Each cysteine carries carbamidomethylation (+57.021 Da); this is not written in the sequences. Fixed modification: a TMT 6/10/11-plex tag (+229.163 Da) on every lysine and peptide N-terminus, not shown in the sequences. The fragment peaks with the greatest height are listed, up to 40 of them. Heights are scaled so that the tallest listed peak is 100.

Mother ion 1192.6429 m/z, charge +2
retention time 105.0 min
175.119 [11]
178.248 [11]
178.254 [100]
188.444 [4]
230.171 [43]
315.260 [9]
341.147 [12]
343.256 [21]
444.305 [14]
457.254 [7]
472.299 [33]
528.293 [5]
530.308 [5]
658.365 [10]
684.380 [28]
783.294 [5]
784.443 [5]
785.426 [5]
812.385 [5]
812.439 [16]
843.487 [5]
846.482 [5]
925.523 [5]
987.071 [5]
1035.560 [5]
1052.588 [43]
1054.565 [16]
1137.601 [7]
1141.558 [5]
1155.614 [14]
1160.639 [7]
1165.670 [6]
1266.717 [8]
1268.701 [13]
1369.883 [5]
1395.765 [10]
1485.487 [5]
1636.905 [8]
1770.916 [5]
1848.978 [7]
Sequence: LEPDQIETIPGITAM[+15.9949]AAAAAR
Confidence in the match: 99%
Mods: oxidation on M15
Chemical formula: C100[13C]4H175N26[15N]O34S
Calculated mass: 2383.2620 Da
Intensity explained: 65%
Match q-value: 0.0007
Organism: Desulfitobacterium hafniense
Residues the ladder does not order: P3-D4, P10-T13, A14-M15
Fragment ions: y1 at 175.119 | tag ion at 230.171 | a1 at 315.260 | int PDQ at 341.147 | b1 at 343.256 | a2 at 444.305 | b2 at 472.299 | y6 at 530.308 | b4 at 684.380 | a5 at 784.443 | y9-CH4SO at 785.426 | b5 at 812.439 | b6 at 925.523 | y12-CH4SO at 1052.588 | b7 at 1054.565 | b8-H2O at 1137.601 | b8 at 1155.614 | precursor-CH4SO(2+) at 1160.639 | y13-CH4SO at 1165.670 | y14-CH4SO at 1266.717 | b9 at 1268.701 | y15-CH4SO at 1395.765 | b13 at 1636.905 | y19-CH4SO at 1848.978

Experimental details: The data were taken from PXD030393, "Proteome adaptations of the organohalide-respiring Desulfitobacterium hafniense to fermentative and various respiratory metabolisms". Source organism: Desulfitobacterium hafniense DCB-2. Conditions of this sample: strain: DCB-2; material: cells; extract: OFF-Gel peptide fraction; fraction: 01. Protein cleavage by trypsin. These are HCD spectra acquired on Orbitrap Fusion Lumos.